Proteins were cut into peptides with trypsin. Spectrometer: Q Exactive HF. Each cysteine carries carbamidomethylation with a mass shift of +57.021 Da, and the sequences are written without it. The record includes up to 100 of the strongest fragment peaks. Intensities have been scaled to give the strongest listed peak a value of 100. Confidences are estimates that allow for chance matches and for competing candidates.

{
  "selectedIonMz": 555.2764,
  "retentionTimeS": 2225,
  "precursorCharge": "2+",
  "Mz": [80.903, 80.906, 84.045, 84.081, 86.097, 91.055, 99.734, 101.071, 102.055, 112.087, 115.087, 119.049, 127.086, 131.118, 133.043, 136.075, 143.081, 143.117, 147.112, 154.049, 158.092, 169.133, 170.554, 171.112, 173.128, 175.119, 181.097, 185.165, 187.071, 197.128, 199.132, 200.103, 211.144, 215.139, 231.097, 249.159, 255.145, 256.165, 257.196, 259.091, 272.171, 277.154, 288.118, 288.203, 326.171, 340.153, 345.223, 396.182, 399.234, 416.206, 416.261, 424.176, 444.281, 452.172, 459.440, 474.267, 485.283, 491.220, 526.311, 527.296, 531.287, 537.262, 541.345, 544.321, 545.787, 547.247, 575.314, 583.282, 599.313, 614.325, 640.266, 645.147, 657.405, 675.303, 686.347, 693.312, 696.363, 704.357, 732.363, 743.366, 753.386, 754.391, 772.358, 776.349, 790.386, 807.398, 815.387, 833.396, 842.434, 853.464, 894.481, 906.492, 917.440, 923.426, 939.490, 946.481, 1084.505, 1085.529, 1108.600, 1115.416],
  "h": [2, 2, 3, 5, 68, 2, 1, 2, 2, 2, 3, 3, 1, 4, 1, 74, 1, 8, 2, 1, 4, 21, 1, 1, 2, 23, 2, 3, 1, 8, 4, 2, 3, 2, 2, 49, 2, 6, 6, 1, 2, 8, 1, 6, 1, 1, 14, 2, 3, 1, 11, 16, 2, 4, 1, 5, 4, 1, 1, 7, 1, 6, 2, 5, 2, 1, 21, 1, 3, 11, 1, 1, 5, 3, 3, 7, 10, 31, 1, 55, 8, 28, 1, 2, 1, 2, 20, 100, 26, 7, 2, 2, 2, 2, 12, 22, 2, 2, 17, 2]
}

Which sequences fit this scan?
YLEETEGLR
P(correct): 99%

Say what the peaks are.
- imm E-H2O, 84.045
- imm L/I, 86.097
- imm E, 102.055
- imm R-NH3, 112.087
- imm Y, 136.075
- y1-NH3, 158.092
- y1, 175.119
- int EG, 187.071
- int ET, 231.097
- a2, 249.159
- int EE, 259.091
- b2, 277.154
- int TEG, 288.118
- y2, 288.203
- y3, 345.223
- y4, 474.267
- y5, 575.314
- y6-H2O, 686.347
- y6, 704.357
- y7-H2O, 815.387
- y7, 833.396
- y8, 946.481
Apparently also in the isolation window: GIPVEEVNPR, charge 2, m/z 555.30; its peaks: b2 171.112, y2 272.171, y4 485.283, y5 614.325, y6 743.366, y7 842.434, y8 939.490